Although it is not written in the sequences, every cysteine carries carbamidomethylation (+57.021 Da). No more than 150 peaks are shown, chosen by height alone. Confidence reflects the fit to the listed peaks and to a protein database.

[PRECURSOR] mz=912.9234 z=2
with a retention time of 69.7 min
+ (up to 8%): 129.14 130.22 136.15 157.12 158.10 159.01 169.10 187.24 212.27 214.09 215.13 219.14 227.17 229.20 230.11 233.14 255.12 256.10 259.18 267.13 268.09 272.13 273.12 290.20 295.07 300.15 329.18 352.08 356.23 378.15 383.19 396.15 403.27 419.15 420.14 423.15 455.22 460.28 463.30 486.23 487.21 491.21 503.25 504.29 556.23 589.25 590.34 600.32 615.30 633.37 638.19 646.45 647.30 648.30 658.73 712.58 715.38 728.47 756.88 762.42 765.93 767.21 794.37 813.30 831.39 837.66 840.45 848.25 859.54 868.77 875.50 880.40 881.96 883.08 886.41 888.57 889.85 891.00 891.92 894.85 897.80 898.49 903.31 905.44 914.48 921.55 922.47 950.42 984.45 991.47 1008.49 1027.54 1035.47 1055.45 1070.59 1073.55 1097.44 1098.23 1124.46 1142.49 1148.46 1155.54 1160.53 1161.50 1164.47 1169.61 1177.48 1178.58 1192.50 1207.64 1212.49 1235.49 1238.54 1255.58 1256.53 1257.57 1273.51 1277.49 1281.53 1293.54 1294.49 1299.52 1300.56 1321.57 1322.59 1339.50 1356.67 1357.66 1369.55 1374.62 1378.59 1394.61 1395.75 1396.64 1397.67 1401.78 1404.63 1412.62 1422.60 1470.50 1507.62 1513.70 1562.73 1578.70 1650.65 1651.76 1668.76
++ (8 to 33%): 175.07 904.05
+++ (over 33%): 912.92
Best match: none found

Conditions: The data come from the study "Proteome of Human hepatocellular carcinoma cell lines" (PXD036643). In terms of species, the sample is from Homo sapiens. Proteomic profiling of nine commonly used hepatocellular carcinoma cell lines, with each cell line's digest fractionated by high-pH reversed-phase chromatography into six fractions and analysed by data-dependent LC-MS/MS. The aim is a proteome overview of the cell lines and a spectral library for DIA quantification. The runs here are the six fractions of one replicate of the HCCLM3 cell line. Experimental condition: run type: fraction series; strain: HCCLM3; material: cultured cells; health: hepatocellular carcinoma; medium: DMEM with 10% fetal bovine serum; extract: whole-cell lysate tryptic peptides, high-pH reversed-phase fractionated; fraction: 4. The digesting enzyme was trypsin. Spectra were acquired by HCD fragmentation; the instrument was Q Exactive HF. MS2 resolution: low (0.5 m/z tolerance).